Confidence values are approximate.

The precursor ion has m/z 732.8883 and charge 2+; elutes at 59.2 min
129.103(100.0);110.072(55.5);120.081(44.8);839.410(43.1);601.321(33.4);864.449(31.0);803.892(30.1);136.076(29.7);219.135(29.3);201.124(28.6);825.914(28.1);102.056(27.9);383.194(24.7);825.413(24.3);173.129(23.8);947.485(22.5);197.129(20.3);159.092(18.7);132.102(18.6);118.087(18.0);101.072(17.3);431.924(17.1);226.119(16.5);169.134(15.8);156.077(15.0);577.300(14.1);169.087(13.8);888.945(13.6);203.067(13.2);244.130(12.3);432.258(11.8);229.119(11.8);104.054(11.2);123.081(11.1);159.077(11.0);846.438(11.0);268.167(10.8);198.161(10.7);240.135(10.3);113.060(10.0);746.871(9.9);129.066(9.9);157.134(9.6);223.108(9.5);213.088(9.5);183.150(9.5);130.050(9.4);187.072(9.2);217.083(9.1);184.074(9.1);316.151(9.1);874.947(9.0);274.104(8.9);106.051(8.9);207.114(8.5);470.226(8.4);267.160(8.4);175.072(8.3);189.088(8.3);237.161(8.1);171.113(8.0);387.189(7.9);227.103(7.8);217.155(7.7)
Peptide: KDYAVSTVPVADSL
P(correct): 90%
Modified residues: none
Calculated monoisotopic mass: 1463.7508 Da
Share of listed intensity explained: 27%
Bond coverage: 6 of 13
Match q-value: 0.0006
Organism: Mus musculus
Measured neutral mass: 1463.762 Da
Annotation: y1 +L = 132.102, y2 +S = 219.135, y6 = 601.321, b2 +KD = 244.130, b5 +YAV = 577.300, b7 2+ +ST = 383.194, b8 +V = 864.449, y2-H2O = 201.124, y3-H2O = 316.151, y4-H2O = 387.189, b2-H2O = 226.119, b2-NH3 = 227.103, b8-H2O = 846.438, internal PVA = 268.167, internal ADS = 274.104, internal PVADS = 470.226, Imm-Y = 136.076

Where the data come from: The origin of the sample is Mus musculus. Recorded for this sample: material: brain; strain: C57BL/KS; genotype: Lepr db/+; health: lean control; time: age 15 weeks. Note that the peptides were measured with no protease digestion. For these spectra the fragmentation method was HCD.